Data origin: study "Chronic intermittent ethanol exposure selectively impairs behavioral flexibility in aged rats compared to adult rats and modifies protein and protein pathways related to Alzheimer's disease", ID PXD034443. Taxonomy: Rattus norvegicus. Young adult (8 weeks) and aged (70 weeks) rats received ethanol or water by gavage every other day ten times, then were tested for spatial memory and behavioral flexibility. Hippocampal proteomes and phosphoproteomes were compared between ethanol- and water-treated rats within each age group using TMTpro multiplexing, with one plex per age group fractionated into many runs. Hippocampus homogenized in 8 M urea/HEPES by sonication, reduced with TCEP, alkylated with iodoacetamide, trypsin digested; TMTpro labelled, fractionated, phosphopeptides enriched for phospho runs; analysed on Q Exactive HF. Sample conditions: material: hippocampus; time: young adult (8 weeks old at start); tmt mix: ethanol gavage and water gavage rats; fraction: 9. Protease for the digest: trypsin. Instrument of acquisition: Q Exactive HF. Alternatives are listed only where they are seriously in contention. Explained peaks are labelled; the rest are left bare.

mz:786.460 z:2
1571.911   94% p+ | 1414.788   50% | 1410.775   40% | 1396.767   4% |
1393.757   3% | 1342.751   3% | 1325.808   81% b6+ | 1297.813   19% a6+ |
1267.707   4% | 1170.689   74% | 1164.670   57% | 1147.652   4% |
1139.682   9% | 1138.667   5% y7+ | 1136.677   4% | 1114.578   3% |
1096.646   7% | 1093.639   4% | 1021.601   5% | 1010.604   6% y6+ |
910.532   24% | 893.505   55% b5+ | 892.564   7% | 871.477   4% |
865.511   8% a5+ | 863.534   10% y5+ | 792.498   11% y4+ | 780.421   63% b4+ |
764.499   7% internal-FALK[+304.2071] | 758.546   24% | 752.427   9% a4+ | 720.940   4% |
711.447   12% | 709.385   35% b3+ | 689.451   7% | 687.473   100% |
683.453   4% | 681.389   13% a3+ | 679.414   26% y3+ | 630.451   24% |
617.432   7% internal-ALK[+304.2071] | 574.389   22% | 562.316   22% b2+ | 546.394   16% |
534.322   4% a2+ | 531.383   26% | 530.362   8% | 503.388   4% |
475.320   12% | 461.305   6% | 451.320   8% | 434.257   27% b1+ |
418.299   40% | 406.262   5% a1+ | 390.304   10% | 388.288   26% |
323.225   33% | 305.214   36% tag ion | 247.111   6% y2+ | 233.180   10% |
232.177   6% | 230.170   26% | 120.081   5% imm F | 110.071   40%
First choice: [+304.2071]-EQFALK[+304.2071]PM (confident)
Mods: a TMTpro tag on the N-terminus and a TMTpro tag on K6
Theoretical neutral mass: 1570.9038 Da
Bonds covered: 6 of 7
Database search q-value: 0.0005
Cleavage: one end was not made by the enzyme
Order not shown by the fragments: P7-M8